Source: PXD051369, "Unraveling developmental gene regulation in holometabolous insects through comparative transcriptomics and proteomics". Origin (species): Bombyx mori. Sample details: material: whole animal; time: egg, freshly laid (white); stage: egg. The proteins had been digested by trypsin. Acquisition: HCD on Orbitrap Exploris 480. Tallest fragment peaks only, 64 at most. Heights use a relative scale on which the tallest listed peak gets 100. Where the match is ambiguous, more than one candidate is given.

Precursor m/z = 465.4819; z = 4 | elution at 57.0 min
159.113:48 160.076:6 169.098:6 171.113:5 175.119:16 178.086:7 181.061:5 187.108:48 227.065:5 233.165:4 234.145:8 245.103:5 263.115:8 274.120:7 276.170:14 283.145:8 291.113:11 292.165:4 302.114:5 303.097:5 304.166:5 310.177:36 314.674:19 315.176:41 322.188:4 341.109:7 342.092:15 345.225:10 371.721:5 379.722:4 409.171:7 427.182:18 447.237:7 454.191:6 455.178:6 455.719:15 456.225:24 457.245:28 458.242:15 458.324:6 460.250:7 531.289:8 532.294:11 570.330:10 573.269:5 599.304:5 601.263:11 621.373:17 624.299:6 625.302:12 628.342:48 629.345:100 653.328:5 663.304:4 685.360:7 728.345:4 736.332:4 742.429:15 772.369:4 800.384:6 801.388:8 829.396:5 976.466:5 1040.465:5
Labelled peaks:
y1	175.119
y5-CH4SO	599.304
y7-CH4SO	829.396
y8	1040.465
b2	171.113
y8-CH4SO	976.466
y2	322.188
y5	663.304
y6-CH4SO	728.345
Possible identities: {"IGGVQQHVFTEGM(ox)HFR": "very likely, 90%"}
Modified residues: oxidation on M13
Chemical formula: C82H123N25O23S
Precursor mass error: +2.2 ppm
Matched intensity: 6%
Cleavages seen: 5 of 15
Protein match: Prohibitin (693108, Q2F5N1)
Location: 57-72
Species: Bombyx mori
Observed mass: 1857.898 Da
Order taken from the database: I1-G2, G3-V8, F9-E11, G12-H14